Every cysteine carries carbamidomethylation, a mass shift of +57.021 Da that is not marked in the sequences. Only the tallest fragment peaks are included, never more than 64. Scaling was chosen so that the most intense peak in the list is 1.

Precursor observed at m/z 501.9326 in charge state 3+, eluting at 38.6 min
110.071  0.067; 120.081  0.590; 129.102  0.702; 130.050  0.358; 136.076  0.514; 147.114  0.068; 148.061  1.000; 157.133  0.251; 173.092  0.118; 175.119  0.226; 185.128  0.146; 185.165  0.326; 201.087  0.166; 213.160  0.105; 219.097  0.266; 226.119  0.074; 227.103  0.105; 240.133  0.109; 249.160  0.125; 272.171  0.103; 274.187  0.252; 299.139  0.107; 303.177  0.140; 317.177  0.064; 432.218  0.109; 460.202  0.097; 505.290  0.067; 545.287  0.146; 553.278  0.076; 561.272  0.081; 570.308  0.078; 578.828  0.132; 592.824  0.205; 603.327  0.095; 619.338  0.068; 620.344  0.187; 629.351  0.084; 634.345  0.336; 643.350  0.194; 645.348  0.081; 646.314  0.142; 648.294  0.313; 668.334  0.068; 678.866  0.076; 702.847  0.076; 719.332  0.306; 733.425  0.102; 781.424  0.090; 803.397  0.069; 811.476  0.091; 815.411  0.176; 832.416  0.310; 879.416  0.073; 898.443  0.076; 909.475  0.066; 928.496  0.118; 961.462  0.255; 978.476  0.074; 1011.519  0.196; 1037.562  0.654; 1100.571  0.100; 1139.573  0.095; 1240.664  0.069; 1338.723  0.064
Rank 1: VLSDKELASEEQR
How sure: highly likely, 90%
Modifications: none
Elemental formula: C62H106N18O25
Monoisotopic mass: 1502.7577 Da
Share of listed intensity explained: 23%
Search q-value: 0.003
Measured neutral mass: 1502.776 Da
Specificity: one end was not made by the enzyme
Order not fixed by the main ion series: S3-D4
Matched peaks: a2 (185.17) | y5 (648.29) | y7 (832.42) | y6 (719.33) | y8 (961.46) | y1 (175.12) | y9++ (545.29) | y11++ (646.31) | y2 (303.18) | y3 (432.22) | b2 (213.16) | internal SDKE (460.20) | y4 (561.27) | y12++ (702.85)

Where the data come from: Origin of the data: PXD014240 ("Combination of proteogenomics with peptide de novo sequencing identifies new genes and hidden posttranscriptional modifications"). Source organism: Sordaria macrospora. Conditions of this sample: strain: R19027 (wild type); genotype: wild type; genome: PRJNA391581; material: mycelium; time: 7 days; medium: BMM liquid medium; method: trypsin digestion, pH 8. The digestion used trypsin.